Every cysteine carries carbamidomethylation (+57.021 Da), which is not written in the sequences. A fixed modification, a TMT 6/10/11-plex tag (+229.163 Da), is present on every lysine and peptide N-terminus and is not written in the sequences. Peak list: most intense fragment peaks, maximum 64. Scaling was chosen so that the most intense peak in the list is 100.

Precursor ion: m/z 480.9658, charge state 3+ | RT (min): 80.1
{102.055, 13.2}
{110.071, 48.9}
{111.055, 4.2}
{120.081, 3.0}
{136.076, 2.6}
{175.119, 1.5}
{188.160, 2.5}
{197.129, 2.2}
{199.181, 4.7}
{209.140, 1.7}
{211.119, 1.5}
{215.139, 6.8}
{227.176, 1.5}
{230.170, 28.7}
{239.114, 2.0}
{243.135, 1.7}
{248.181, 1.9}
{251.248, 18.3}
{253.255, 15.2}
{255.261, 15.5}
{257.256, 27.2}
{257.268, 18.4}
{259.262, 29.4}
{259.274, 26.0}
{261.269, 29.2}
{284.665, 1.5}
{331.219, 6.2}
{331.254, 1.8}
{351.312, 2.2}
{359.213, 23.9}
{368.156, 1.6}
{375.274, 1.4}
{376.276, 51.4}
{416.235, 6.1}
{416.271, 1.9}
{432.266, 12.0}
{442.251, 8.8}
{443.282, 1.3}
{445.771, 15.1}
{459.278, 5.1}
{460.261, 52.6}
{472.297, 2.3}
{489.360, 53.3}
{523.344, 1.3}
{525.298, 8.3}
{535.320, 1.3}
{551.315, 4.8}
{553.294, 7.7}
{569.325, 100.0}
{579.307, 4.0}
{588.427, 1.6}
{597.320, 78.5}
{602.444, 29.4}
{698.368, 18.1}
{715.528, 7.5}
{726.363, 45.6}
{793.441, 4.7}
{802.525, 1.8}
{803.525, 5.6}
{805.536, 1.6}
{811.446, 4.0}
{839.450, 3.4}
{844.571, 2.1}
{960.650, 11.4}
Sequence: ETHEIIIK
Conf.: 99%
Modifications: only the fixed ones; Elemental formula: C60[13C]8H115N13[15N]2O18; Calculated monoisotopic mass: 1439.8754 Da; Intensity explained: 68%; Cleavages seen: 7 of 7; Neutral mass: 1439.876 Da
Peak identities:
mz,ion
102.055,imm E
110.071,imm H
199.181,internal-II-CO
211.119,internal-TH-CO
215.139,internal-EI-CO
227.176,internal-II
230.170,tag ion
239.114,internal-TH
243.135,internal-EI
331.219,a1
359.213,b1
368.156,internal-THE
376.276,y1
432.266,a2
442.251,b2-H2O
460.261,b2
489.360,y2
569.325,a3
579.307,b3-H2O
597.320,b3
602.444,y3
698.368,a4
715.528,y4
726.363,b4
811.446,a5
839.450,b5
844.571,y5

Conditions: Organism of origin: Mytilus galloprovincialis. Recorded for this sample: material: oocytes; multiplexed conditions: seawater control, DMSO 1.5 M, ethylene glycol 1.5 M, each cryoprotectant with flash freezing or monitored slow freezing; fraction: 4. Enzymatic digestion was performed using trypsin. The mass spectrometer was LTQ Orbitrap Elite.